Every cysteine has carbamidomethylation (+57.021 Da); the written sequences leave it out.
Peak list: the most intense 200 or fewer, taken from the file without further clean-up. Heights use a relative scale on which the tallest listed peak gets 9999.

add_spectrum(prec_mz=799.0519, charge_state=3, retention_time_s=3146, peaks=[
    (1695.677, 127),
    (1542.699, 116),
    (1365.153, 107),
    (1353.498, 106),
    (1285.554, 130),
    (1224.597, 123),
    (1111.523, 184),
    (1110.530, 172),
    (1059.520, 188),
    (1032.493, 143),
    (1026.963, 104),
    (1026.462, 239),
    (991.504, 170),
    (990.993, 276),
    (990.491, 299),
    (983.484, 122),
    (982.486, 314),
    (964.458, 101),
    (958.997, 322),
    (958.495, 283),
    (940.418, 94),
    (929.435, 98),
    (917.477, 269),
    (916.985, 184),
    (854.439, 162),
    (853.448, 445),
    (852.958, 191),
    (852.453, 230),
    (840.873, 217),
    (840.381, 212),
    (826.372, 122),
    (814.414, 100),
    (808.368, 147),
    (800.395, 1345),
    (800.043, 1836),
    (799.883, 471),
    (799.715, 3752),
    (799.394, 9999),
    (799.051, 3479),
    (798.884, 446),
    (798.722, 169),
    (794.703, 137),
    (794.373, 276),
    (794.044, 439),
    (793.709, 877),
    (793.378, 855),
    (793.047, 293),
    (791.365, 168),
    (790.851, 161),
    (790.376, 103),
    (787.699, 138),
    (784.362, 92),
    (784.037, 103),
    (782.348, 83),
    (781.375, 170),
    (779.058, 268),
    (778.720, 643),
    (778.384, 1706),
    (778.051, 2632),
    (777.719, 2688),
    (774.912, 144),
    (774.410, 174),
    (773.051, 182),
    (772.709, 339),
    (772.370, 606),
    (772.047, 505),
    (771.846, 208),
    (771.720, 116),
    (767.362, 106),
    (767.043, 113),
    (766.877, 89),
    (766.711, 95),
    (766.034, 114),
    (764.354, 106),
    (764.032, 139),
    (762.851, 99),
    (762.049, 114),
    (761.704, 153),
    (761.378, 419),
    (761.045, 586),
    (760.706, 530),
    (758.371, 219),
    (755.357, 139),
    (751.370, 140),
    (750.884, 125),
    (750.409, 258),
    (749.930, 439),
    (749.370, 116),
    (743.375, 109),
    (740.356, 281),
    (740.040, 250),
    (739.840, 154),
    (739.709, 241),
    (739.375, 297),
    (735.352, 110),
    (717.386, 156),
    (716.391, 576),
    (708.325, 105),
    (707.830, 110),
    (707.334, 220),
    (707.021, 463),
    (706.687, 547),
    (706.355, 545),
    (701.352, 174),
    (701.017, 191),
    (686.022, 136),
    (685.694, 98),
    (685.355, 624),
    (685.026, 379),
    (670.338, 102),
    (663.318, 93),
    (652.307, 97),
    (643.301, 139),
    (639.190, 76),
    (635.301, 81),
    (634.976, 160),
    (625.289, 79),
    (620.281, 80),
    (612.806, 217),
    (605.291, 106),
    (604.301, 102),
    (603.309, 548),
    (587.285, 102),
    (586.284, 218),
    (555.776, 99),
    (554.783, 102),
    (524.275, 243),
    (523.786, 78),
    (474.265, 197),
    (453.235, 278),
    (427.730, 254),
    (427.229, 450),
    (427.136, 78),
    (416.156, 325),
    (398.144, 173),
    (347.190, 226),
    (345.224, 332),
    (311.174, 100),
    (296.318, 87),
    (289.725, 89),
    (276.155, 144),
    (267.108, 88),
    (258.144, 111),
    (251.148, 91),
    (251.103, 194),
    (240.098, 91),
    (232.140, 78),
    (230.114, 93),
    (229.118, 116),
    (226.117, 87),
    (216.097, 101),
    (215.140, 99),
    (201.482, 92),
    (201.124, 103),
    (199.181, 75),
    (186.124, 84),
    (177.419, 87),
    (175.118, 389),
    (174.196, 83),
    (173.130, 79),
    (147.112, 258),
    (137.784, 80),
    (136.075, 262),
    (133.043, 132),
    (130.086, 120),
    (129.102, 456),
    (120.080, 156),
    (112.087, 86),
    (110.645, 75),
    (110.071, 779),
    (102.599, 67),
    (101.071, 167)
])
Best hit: DYHM[+15.9949]ERPLLNQEHLEELGR, 99%
Mass error: -2.0 ppm
Explained intensity: 43%
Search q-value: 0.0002
From protein: Solute carrier family 26 member 6 (SLC26A6, Q9BXS9)
Protein positions: 28-46
Taxon: Homo sapiens
Neutral mass: 2394.134 Da
Assignments:
175.118,y1
232.140,y2
345.224,y3
474.265,y4
603.309,y5
716.391,y6
853.448,y7
427.229,y7++
982.486,y8
555.776,y9++
1224.597,y10
612.806,y10++
774.410,y13++
852.453,y14++
916.985,y15++
990.491,y16++
706.355,y17+++
760.706,y18+++
416.156,b3
586.284,b9++
643.301,b10++
707.334,b11++
1542.699,b12
771.846,b12++
840.381,b13++
958.495,y16-CH4SO++
398.144,b3-H2O
762.851,b12-H2O++
251.103,a2
777.719,precursor-CH4SO+++
793.047,precursor-H2O+++
793.378,precursor-NH3+++
799.051,precursor+++
101.071,imm(Q)
110.071,imm(H)
112.087,imm(R-NH3)
136.075,imm(Y)
427.730,y7++ isotope
706.687,y17+++ isotope
707.021,y17+++ 2nd isotope
707.830,b11++ isotope
708.325,b11++ 2nd isotope
761.045,y18+++ isotope
761.378,y18+++ 2nd isotope
774.912,y13++ isotope
778.051,precursor-CH4SO+++ isotope
778.384,precursor-CH4SO+++ 2nd isotope
778.720,precursor-CH4SO+++ 3rd isotope
793.709,precursor-NH3+++ isotope
794.044,precursor-NH3+++ 2nd isotope
794.373,precursor-NH3+++ 3rd isotope
852.958,y14++ isotope
958.997,y16-CH4SO++ isotope
983.484,y8 isotope
990.993,y16++ isotope

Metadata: Sampled organism(s): Homo sapiens. Sample conditions: material: cells; treatment: bait: FLAG-S-USP46; extract: tandem affinity purification (anti-FLAG then S-protein). The digest was prepared with trypsin. Instrument = Q Exactive; fragmentation = HCD.